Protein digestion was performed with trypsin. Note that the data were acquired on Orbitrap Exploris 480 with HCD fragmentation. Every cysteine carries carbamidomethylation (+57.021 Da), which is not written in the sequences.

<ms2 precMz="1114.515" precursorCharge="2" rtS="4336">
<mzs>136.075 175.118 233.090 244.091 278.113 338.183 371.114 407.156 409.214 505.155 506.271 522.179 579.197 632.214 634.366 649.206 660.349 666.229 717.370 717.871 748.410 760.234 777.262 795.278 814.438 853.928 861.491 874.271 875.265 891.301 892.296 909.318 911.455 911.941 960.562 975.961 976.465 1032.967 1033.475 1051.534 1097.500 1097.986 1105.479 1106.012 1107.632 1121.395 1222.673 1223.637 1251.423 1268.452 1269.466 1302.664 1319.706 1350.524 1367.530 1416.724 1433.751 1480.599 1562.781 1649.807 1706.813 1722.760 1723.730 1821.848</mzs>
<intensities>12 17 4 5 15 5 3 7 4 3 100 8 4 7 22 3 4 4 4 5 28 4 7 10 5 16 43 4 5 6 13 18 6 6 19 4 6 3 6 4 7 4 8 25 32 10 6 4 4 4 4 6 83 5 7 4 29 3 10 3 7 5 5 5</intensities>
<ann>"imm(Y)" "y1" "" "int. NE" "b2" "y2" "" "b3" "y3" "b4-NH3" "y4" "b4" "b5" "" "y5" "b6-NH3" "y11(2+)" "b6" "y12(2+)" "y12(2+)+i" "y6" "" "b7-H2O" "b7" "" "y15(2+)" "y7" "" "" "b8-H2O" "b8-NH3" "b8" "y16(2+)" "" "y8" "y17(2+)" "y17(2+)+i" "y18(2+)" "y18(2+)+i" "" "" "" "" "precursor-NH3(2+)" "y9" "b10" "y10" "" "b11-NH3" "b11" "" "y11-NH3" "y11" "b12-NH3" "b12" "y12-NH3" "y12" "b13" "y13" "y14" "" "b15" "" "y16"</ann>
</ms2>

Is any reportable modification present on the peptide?
None to report.

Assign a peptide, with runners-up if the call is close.
YNEDGSENPDFVLNKPAYR (prob. 0.99)

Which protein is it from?
3-isopropylmalate dehydratase small subunit (leuD, Q1MA52, Rhizobium johnstonii), residues 48 to 66 (shared; other genes: 1).

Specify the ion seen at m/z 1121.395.
It is b10 at m/z 1121.395: the first 10 residues (YNEDGSENPD), charge 1+.

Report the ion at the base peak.
m/z 506.271 = y4; the last 4 residues (PAYR), charge 1+.

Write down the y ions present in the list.
y1, y2, y3, y4, y5, y6, y7, y8, y9, y10, y11, y12, y13, y14, y15, y16, y17 and y18.